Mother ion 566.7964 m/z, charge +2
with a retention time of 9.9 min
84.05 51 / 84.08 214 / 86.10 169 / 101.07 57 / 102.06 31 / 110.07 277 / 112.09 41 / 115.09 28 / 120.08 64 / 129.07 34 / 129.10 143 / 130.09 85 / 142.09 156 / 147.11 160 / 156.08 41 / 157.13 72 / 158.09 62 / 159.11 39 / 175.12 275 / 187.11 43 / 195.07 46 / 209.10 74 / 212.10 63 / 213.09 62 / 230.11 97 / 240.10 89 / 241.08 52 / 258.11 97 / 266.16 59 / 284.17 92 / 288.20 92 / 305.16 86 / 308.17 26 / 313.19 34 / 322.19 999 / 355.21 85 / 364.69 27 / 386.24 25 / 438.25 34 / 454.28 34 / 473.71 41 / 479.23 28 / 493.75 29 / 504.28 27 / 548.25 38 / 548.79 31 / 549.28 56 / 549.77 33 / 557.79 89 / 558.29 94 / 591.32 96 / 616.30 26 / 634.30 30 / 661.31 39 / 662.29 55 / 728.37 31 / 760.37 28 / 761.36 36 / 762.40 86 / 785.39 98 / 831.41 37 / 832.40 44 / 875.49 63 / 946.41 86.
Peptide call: QEIGNHVAHK - almost certain, 99%
Calculated monoisotopic mass: 1131.5785 Da
Share of listed intensity explained: 45%
Cleavages seen: 6 of 9
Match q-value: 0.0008
Protein: Serine palmitoyltransferase 3 (sptl-3, Q9XVI6)
Residues whose order the peaks leave open: Q1-E2, G4-H6
Annotation:
84.05 51 "immonium E-H2O" / 84.08 214 "immonium K-NH3" / 86.10 169 "immonium L/I" / 101.07 57 "a1" / 102.06 31 "immonium E" / 110.07 277 "immonium H" / 112.09 41 "none" / 115.09 28 "none" / 120.08 64 "none" / 129.07 34 "none" / 129.10 143 "y1-H2O" / 130.09 85 "y1-NH3" / 142.09 156 "none" / 147.11 160 "y1" / 156.08 41 "none" / 157.13 72 "none" / 158.09 62 "none" / 159.11 39 "none" / 175.12 275 "none" / 187.11 43 "none" / 195.07 46 "none" / 209.10 74 "none" / 212.10 63 "none" / 213.09 62 "none" / 230.11 97 "a2" / 240.10 89 "b2-H2O" / 241.08 52 "b2-NH3" / 258.11 97 "b2" / 266.16 59 "y2-H2O" / 284.17 92 "y2" / 288.20 92 "none" / 305.16 86 "none" / 308.17 26 "int. HVA" / 313.19 34 "none" / 322.19 999 "none" / 355.21 85 "y3" / 364.69 27 "none" / 386.24 25 "none" / 438.25 34 "y8^2" / 454.28 34 "y4" / 473.71 41 "none" / 479.23 28 "none" / 493.75 29 "b9^2" / 504.28 27 "none" / 548.25 38 "none" / 548.79 31 "none" / 549.28 56 "none" / 549.77 33 "none" / 557.79 89 "precursor-H2O^2" / 558.29 94 "precursor-NH3^2" / 591.32 96 "none" / 616.30 26 "none" / 634.30 30 "none" / 661.31 39 "b6-H2O" / 662.29 55 "b6-NH3" / 728.37 31 "none" / 760.37 28 "b7-H2O" / 761.36 36 "b7-NH3" / 762.40 86 "y7" / 785.39 98 "none" / 831.41 37 "b8-H2O" / 832.40 44 "b8-NH3" / 875.49 63 "y8" / 946.41 86 "none".

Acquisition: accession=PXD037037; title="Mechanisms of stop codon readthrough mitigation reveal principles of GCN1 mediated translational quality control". Species in the dataset: Caenorhabditis elegans and Homo sapiens. Proteolytic enzyme: trypsin. Acquisition details: instrument Q Exactive HF, fragmentation HCD.